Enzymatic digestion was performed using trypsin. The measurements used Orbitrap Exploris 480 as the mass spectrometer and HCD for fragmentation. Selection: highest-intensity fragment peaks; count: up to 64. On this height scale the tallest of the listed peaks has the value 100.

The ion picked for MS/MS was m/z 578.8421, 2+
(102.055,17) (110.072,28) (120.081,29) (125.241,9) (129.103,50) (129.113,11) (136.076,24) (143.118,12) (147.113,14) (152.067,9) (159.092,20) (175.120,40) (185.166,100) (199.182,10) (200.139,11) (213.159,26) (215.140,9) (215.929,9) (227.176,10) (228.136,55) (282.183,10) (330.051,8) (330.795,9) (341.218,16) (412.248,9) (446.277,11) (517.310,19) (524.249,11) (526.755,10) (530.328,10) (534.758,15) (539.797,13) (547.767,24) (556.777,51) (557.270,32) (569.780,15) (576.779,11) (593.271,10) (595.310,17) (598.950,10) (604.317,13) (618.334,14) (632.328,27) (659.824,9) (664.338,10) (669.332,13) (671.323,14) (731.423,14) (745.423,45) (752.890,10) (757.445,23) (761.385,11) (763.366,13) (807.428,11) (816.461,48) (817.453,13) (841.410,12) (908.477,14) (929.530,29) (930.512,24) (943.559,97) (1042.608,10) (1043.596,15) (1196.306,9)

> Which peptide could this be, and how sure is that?
* LNLALDALTGR - 99%

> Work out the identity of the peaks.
{"175.120": "y1", "446.277": "y4", "517.310": "y5", "632.328": "y6", "745.423": "y7", "816.461": "y8", "929.530": "y9", "1043.596": "y10", "228.136": "b2", "341.218": "b3", "412.248": "b4", "200.139": "a2", "129.113": "imm. R"}

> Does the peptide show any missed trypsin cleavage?
None.